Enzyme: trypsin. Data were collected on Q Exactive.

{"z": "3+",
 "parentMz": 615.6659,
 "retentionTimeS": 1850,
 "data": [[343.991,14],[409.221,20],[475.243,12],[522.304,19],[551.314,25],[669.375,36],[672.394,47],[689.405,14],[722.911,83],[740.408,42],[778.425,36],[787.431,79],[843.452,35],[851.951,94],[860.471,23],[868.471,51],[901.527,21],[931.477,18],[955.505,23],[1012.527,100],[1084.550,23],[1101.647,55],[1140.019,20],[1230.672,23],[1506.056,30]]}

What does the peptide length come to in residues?
The peptide has 16 residues.

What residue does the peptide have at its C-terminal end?
Arginine, R.

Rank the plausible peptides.
AAEETIESLKNQLKDR - 0.99

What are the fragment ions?
- y7, 901.53
- y9, 1101.65
- y9^2, 551.31
- y10, 1230.67
- y11^2, 672.39
- y12^2, 722.91
- y13^2, 787.43
- y14^2, 851.95
- b14^2, 778.43
- y14-NH3^2, 843.45
Probably co-isolated: M(+15.99)AGSQAFLAYR [z=2] - y3 409.22, y4 522.30, y5 669.38, y6 740.41, y7 868.47, y8 955.51, y9 1012.53